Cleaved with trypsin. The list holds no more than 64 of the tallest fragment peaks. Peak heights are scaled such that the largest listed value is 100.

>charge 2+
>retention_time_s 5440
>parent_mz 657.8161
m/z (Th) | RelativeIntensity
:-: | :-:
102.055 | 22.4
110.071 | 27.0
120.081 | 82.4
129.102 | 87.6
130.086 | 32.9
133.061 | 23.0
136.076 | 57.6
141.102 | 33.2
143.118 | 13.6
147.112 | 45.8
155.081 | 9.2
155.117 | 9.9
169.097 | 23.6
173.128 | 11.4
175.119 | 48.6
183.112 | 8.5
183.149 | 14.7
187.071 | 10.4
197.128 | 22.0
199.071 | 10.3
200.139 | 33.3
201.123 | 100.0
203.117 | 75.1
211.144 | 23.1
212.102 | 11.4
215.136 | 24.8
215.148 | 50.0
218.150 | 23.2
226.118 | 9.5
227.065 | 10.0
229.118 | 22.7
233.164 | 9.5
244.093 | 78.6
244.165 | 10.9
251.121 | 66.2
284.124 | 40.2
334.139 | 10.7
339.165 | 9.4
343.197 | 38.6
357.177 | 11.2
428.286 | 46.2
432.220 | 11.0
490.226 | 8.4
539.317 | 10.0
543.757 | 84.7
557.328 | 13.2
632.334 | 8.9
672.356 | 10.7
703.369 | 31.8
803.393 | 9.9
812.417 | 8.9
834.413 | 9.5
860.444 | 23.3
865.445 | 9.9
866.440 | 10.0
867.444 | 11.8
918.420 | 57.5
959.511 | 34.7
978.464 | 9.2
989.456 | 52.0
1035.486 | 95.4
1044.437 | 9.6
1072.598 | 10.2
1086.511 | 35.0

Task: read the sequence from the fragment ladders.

Converting the precursor at m/z 657.8161 (2+) to neutral mass gives 1313.618 Da.

y series, C-terminal end first, starting from the mass of water plus a proton (19.018):
y1 147.112: +128.094 = K
y2 218.150: +71.038 = A
y4 428.286: +210.136 = a gap, perhaps L/I + P
y5 557.328: +129.042 = E
y6 672.356: +115.028 = D
y7 803.393: +131.037 = M
y8 918.420: +115.027 = D
y9 989.456: +71.036 = A
y10 1086.511: +97.055 = P
Step from the final y ion to the whole peptide (MH+): 228.11 = a gap, perhaps D + L/I, or E + V

Together the steps give [228.11 Da]PADMDE[210.136 Da]AK, with each open stretch written as its mass.

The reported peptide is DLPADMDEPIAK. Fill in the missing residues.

- DL: calculated 228.111, observed 228.11
- PI: calculated 210.137, observed 210.136
Peptide mass: 1313.617 Da (calculated).

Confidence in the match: 0.99
Fragment annotation: 201.123 a2 | 129.102 y1-18 | 543.757 y10^2 | 918.420 y8 | 989.456 y9 | 428.286 y4 | 147.112 y1 | 284.124 internal-PAD | 1086.511 y10 | 200.139 y2-18 | 130.086 y1-17 | 218.150 y2 | 229.118 b2 | 102.055 immonium E | 557.328 y5 | 672.356 y6 | 539.317 y5-18 | 803.393 y7